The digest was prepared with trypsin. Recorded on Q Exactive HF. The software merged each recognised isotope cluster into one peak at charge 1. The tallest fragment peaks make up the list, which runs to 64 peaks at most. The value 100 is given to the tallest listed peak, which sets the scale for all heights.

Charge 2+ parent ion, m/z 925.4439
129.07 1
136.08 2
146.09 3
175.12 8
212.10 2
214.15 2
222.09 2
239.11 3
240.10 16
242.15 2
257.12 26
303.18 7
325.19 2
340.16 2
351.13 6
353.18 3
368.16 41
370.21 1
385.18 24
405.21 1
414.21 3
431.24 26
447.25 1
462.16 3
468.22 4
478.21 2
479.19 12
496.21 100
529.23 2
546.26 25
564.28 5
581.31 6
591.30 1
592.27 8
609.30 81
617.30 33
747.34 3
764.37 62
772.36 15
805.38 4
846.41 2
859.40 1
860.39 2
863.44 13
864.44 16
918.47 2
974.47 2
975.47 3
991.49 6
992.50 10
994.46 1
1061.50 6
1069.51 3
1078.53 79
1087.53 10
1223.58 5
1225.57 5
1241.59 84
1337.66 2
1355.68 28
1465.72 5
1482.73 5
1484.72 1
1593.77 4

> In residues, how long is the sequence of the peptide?
The peptide is 15 residues long.

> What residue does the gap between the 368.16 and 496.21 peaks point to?
Observed difference: 128.05. Matching residue: glutamine (Q). Residue mass: 128.06.

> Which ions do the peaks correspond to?
b4 = 496.21, y10 = 1241.59, b5 = 609.30, y9 = 1078.53, y6 = 764.37, b3 = 368.16, y5 = 617.30, int QQ = 257.12, y3 = 431.24, y4 = 546.26, int QQQ = 385.18, b2 = 240.10, b6 = 772.36, y7 = 863.44, b4-NH3 = 479.19, y1 = 175.12, b5-NH3 = 592.27, y2 = 303.18, y8 = 991.49, y9-NH3 = 1061.50, a5 = 581.31, b3-NH3 = 351.13, y10-H2O = 1223.58, y12 = 1482.73, a4 = 468.22, y13-NH3 = 1593.77, y3-NH3 = 414.21, y6-NH3 = 747.34, int QL = 242.15, imm(Y) = 136.08, y11-NH3 = 1337.66, int QL-CO = 214.15, y8-NH3 = 974.47, a2 = 212.10, y4-NH3 = 529.23, y7-NH3 = 846.41, a3 = 340.16, b2-H2O = 222.09, b7 = 859.40, int QLY = 405.21, int QQL = 370.21

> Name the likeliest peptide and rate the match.
- [Gln->pyro-Glu]-QQQQLYSQVFADQQR - very strong